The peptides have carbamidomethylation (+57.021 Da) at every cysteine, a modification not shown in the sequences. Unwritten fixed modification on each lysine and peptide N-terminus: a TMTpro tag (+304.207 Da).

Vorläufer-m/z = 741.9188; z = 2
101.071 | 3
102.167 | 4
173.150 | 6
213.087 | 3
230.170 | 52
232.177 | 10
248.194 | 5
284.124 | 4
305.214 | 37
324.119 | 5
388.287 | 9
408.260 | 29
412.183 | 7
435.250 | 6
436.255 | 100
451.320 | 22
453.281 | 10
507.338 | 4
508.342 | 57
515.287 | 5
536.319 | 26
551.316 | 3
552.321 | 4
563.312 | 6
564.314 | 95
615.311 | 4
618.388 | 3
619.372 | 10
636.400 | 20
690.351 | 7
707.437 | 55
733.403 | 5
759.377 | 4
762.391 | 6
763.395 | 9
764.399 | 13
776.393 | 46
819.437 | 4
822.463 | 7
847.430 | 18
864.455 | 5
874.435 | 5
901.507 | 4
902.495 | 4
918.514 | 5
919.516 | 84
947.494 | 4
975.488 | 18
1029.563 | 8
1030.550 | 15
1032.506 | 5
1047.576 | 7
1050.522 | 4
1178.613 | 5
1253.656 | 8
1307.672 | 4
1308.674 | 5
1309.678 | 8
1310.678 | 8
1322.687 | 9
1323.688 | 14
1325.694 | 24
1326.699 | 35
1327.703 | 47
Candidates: {"MQPDAQGK": 0.99}
Modifications: only the fixed ones; Molecular formula: C51[13C]14H109N13[15N]4O19S; Calculated mass: 1481.8157 Da; Precursor error: +4.9 ppm; Matched intensity: 67%; Bond coverage: 7 of 7; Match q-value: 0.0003; Measured neutral mass: 1481.823 Da; Stretches of unproven order: none
Marked peaks: 101.071 is Q immonium, 213.087 is internal-PD, 284.124 is internal-PDA, 305.214 is tag ion, 408.260 is a(1), 412.183 is internal-QPDA, 436.255 is b(1), 451.320 is y(1), 508.342 is y(2), 515.287 is y(7)-H2O^2, 536.319 is a(2), 564.314 is b(2), 618.388 is y(3)-H2O, 619.372 is y(3)-NH3, 636.400 is y(3), 707.437 is y(4), 733.403 is parent-NH3^2, 776.393 is b(4), 819.437 is a(5), 822.463 is y(5), 847.430 is b(5), 901.507 is y(6)-H2O, 902.495 is y(6)-NH3, 919.516 is y(6), 947.494 is a(6), 975.488 is b(6), 1029.563 is y(7)-H2O, 1030.550 is y(7)-NH3, 1032.506 is b(7), 1047.576 is y(7)

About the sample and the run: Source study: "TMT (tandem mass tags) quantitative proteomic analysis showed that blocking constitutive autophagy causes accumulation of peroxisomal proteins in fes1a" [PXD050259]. The biological source of the sample is Arabidopsis thaliana. Sample details: material: seedlings; medium: MS solid medium. The digestion used trypsin. Acquired on Q Exactive HF with HCD.